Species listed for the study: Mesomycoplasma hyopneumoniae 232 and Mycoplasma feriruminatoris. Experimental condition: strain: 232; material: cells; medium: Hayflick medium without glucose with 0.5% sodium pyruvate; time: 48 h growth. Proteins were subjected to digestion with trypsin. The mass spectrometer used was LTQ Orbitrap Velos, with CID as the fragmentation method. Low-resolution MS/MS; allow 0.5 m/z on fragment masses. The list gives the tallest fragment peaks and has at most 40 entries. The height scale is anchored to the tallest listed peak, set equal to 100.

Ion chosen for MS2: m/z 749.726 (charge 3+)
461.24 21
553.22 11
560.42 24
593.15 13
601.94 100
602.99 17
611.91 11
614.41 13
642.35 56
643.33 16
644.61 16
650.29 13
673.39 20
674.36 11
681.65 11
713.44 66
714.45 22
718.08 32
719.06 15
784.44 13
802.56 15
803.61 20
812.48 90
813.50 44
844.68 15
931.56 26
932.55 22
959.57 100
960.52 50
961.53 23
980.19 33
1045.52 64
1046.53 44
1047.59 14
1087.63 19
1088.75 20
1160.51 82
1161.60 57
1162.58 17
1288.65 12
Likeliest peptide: RTTPSVVAFKN(+0.98)NEEIVGDAAK
Conf.: likely, 80%
Could also be: RTTPSVVAFKNN(+0.98)EEIVGDAAK, unlikely, 15%
Too few site-determining ions to place the modification firmly.
Source protein: Chaperone protein DnaK (dnaK, Q49539)
Protein positions: 36-56
Precursor neutral mass: 2246.156 Da
Matched peaks for the leading candidate: 601.94: b11^2, 959.57: b9, 812.48: b8, 1160.51: y11, 713.44: a7, 1045.52: y10, 1161.60: y11 13C, 642.35: b6, 960.52: b9 13C, 1046.53: y10 13C, 813.50: b8 13C, 980.19: b18^2, 718.08: y13^2, 931.56: y9 or a9, 560.42: y6, 461.24: y5, 803.61: y15^2, 673.39: y7, 1087.63: b10, 643.33: b6 13C, 844.68: b15^2, 802.56: y8, 614.41: a6, 784.44: y8-H2O or a8, 1288.65: y12, 674.36: y7 13C